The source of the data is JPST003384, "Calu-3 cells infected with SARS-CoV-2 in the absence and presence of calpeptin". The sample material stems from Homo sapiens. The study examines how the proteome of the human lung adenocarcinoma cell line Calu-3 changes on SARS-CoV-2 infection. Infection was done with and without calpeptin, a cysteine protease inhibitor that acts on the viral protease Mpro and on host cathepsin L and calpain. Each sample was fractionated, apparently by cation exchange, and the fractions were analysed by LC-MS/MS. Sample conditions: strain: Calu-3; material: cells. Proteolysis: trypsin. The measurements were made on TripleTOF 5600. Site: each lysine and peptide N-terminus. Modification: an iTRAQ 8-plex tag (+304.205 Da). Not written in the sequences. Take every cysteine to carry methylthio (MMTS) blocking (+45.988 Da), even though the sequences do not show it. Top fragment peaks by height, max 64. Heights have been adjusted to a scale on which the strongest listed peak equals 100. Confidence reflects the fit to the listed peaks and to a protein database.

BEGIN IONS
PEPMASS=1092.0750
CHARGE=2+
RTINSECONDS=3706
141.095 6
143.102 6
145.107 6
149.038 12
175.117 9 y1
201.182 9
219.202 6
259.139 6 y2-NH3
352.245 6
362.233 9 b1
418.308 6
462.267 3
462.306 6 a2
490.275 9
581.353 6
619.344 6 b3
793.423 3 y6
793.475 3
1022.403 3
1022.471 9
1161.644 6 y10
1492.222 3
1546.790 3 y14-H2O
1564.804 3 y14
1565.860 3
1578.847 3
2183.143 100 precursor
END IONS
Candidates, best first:
- GQETSTNPIASIFAWTR (0.90)
Modified residues: only the fixed ones; Formula: C90[13C]7H151N26[15N]O30; Intensity explained: 61%; Cleavages seen: 5 of 16; Taxon: Homo sapiens; Neutral mass: 2182.135 Da; Order not shown by the fragments: Q2-E3, T4-N7, P8-S11, I12-T16